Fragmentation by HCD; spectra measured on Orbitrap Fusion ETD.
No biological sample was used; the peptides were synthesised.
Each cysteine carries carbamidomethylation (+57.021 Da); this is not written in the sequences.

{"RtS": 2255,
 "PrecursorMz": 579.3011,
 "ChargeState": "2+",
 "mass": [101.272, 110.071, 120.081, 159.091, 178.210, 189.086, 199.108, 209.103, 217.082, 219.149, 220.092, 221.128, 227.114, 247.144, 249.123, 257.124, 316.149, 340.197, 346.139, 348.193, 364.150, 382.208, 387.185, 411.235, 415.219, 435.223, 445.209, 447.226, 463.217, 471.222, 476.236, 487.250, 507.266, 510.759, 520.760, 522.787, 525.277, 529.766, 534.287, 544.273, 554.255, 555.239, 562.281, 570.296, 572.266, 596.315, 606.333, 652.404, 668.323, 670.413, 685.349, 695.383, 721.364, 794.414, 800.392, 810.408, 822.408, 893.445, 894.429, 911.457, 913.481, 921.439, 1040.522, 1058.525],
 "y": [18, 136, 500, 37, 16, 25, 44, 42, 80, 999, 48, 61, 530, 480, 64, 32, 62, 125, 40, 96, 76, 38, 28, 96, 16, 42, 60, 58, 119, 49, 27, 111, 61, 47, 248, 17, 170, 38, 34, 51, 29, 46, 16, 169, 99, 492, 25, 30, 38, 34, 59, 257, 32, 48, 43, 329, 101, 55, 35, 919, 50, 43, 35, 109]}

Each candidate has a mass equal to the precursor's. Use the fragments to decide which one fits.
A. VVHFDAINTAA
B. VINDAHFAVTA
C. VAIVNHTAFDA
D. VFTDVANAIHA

Choose D, VFTDVANAIHA. Count the b and y ions that match: 3 for A, 2 for B, 2 for C and 14 for D.

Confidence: 0.99
Annotated peaks: {"imm. H": 110.071, "imm. F": 120.081, "int(TD-CO)": 189.086, "y2-H2O+": 209.103, "int(TD)": 217.082, "a2+": 219.149, "int(FT-CO)": 221.128, "y2+": 227.114, "b2+": 247.144, "int(FT)": 249.123, "int(ANA)": 257.124, "int(TDV)": 316.149, "y3+": 340.197, "int(FTD-H2O)": 346.139, "b3+": 348.193, "int(FTD)": 364.150, "int(TDVA)": 387.185, "y4+": 411.235, "a4+": 435.223, "b4-H2O+": 445.209, "y9-H2O++": 447.226, "b4+": 463.217, "y10-H2O++": 520.760, "y5+": 525.277, "y10++": 529.766, "b5-H2O+": 544.273, "b5+": 562.281, "precursor-H2O++": 570.296, "y6+": 596.315, "y7+": 695.383, "b8-H2O+": 800.392, "y8+": 810.408, "y9-H2O+": 893.445, "y9-NH3+": 894.429, "y9+": 911.457, "b9-H2O+": 913.481, "y10-H2O+": 1040.522, "y10+": 1058.525}